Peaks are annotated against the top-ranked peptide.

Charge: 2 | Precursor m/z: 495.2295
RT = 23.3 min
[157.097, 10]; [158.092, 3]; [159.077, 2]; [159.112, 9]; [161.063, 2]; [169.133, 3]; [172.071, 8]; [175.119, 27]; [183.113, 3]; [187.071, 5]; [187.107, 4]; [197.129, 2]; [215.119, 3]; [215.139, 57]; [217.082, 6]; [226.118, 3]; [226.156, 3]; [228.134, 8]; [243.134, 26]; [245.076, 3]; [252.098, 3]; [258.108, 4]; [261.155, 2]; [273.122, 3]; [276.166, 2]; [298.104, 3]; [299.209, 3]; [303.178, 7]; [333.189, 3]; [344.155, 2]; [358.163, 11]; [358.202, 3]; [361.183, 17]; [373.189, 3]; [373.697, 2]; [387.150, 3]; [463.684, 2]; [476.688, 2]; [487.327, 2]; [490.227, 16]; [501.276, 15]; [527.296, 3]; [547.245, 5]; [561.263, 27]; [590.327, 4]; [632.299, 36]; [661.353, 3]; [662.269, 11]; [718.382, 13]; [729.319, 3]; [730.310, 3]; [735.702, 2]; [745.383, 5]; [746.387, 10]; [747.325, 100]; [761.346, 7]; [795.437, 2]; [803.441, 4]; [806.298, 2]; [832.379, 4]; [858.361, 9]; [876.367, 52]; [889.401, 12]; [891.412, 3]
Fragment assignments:
y1 +R	175.119
y3 +AD	361.183
y4 +E	490.227
y5 +A	561.263
y6 +A	632.299
y7 +D	747.325
y8 +E	876.367
b2 +IE	243.134
b3 +D	358.163
y1-NH3	158.092
y2-NH3	273.122
y3-NH3	344.155
y7-H2O	729.319
y8-H2O	858.361
a2	215.139
internal DA-CO	159.077
internal DA	187.071
internal ED-CO	217.082
internal ED	245.076
internal DAA	258.108
internal EDAA	387.150
Call: IEDAAEADR
Chance of being right: 99%
Also possible: n/a
Modified residues: none
Elemental formula: C39H64N12O18
Theoretical neutral mass: 988.4462 Da
Precursor error: -1.7 ppm
Matched intensity: 67%
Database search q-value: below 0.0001
Looks chimeric with: VGAVDEDQR (2+), giving b2 157.097, b3 228.134, y2 303.178, y4 547.245, y5 662.269, y6 761.346, y7 832.379, y8 889.401

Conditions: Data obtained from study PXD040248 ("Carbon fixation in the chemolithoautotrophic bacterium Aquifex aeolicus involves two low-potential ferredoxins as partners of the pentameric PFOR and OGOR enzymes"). The sample was obtained from Aquifex aeolicus. Conditions of this sample: strain: VF5; material: cells; medium: SME mineral medium with thiosulfate under H2/CO2; time: late exponential phase; extract: total protein extract (5% SDS), S-Trap digestion. The protease used was trypsin. Recorded with HCD fragmentation (instrument: Q Exactive).